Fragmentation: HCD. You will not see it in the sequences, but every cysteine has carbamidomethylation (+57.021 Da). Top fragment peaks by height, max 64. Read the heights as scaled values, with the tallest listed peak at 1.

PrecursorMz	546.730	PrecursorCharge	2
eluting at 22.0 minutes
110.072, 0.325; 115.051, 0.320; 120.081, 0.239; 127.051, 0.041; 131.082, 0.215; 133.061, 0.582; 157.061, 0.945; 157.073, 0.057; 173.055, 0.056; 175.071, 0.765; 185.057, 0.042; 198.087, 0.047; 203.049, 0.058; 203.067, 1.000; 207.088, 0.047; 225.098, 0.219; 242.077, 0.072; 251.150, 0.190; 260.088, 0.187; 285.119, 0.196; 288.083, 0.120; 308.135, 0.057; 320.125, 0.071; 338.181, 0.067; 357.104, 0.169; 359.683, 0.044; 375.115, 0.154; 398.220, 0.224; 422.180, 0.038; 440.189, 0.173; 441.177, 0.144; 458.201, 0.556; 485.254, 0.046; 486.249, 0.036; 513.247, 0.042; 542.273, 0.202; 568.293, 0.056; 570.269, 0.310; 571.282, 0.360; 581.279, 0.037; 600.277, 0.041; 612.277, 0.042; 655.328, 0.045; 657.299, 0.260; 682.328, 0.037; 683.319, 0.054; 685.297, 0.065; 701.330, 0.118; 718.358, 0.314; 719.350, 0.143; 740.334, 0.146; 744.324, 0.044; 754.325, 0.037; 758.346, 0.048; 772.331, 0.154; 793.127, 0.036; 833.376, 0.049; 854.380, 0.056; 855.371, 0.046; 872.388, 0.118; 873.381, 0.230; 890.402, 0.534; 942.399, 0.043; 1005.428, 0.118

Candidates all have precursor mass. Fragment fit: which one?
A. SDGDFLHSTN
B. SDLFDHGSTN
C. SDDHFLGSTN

The answer is SDGDFLHSTN, option A.

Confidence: 90%
Marked peaks:
m/z 203.07: b2
m/z 175.07: a2
m/z 133.06: y1
m/z 458.20: y4
m/z 890.40: y8
m/z 571.28: y5
m/z 110.07: H immonium
m/z 115.05: y1-H2O
m/z 718.36: y6
m/z 120.08: F immonium
m/z 873.38: y8-NH3
m/z 398.22: FLH internal
m/z 225.10: HS internal
m/z 251.15: LH internal
m/z 260.09: b3
m/z 440.19: y4-H2O
m/z 357.10: b4-H2O
m/z 772.33: b7
m/z 375.12: b4
m/z 441.18: y4-NH3
m/z 288.08: DGD internal
m/z 1005.43: y9
m/z 872.39: y8-H2O
m/z 701.33: y6-NH3
m/z 242.08: b3-H2O
m/z 320.13: GDF internal
m/z 338.18: LHS internal
m/z 173.06: DG internal
m/z 833.38: y7
m/z 207.09: HS-H2O internal
m/z 485.25: FLHS internal
m/z 359.68: y6 2+
m/z 942.40: b9-H2O
m/z 513.25: DFLH internal
m/z 185.06: b2-H2O
m/z 754.33: b7-H2O